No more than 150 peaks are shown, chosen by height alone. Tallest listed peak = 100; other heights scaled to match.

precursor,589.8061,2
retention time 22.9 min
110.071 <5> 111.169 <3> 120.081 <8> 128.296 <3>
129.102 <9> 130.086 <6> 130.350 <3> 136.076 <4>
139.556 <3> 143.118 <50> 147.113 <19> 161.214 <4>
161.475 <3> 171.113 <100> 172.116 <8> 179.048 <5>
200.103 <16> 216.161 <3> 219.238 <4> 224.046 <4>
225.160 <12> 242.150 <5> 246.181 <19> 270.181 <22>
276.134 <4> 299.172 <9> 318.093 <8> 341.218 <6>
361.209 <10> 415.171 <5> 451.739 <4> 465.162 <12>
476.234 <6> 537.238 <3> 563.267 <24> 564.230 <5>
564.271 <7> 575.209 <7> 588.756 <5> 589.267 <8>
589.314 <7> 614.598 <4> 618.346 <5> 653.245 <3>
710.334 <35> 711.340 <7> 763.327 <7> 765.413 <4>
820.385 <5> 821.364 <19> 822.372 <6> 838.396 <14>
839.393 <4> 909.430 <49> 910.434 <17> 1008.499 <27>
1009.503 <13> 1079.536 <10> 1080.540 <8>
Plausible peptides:
- VAVAQFSDDVK (0.99)
Modifications: none
Elemental formula: C52H83N13O18
Calculated monoisotopic mass: 1177.5979 Da
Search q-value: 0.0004
Precursor neutral mass: 1177.598 Da
Matched peaks: 120.081 imm(F), 129.102 y1-H2O, 130.086 y1-NH3, 143.118 a2, 147.113 y1, 171.113 b2, 172.116 b2 M+1, 200.103 int(AQ), 242.150 int(AVA), 246.181 y2, 270.181 b3, 276.134 int(QF), 299.172 int(VAQ), 318.093 int(SDD), 341.218 b4, 361.209 y3, 465.162 int(FSDD), 476.234 y4, 563.267 y5, 564.271 y5 M+1, 710.334 y6, 711.340 y6 M+1, 820.385 y7-H2O, 821.364 y7-NH3, 822.372 y7-NH3 M+1, 838.396 y7, 839.393 y7 M+1, 909.430 y8, 910.434 y8 M+1, 1008.499 y9, 1009.503 y9 M+1, 1079.536 y10, 1080.540 y10 M+1

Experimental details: Digest: trypsin. Note that the instrument was Q Exactive.